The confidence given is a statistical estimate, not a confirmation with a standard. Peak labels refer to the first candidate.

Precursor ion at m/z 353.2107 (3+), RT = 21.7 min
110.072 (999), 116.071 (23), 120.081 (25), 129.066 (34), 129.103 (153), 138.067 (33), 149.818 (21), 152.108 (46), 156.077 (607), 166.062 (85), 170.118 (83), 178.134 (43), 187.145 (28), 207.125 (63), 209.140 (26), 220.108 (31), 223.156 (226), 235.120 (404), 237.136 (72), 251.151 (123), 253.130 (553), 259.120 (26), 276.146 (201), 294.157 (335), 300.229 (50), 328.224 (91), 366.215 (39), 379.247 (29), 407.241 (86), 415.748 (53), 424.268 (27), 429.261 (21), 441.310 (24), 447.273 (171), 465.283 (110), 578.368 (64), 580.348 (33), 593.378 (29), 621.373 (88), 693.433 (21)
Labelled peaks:
156.077 → y1 +H
253.130 → y2 +P
366.215 → y3 +L
580.348 → y4 +K(+86.04)
693.433 → y5 +I
415.748 → y6^2 +H
465.283 → y7^2 +V
129.066 → b2 +AG
138.067 → y1-H2O
235.120 → y2-H2O
209.140 → int VH-CO
223.156 → int HI-CO
237.136 → int VH
251.151 → int HI
294.157 → int GVH
300.229 → int IK(+86.04)-CO
328.224 → int IK(+86.04)
407.241 → int GVHI
441.310 → int IK(+86.04)L
578.368 → int HIK(+86.04)L
110.072 → imm(H)
Suggested sequence: AGVHIK(+86.04)LPH
Estimated confidence: 0.90
PTMs: hydroxyisobutyrylation on K6; Formula: C49H80N14O12; Calculated mass: 1056.6080 Da; Precursor mass error: +2.1 ppm; Share of listed intensity explained: 77%; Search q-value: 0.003; Protein: Creatine kinase B-type (Ckb, Q04447); Location: 293-301; Precursor neutral mass: 1056.610 Da; Cleavage: one end was not made by the enzyme; Order taken from the database: A1-G2

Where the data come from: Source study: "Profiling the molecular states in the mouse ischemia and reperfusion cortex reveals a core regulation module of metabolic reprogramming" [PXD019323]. Sampled organism(s): Mus musculus. Enzyme used for proteolysis: trypsin. The fragmentation method was HCD, and the measurements were made on Q Exactive Plus.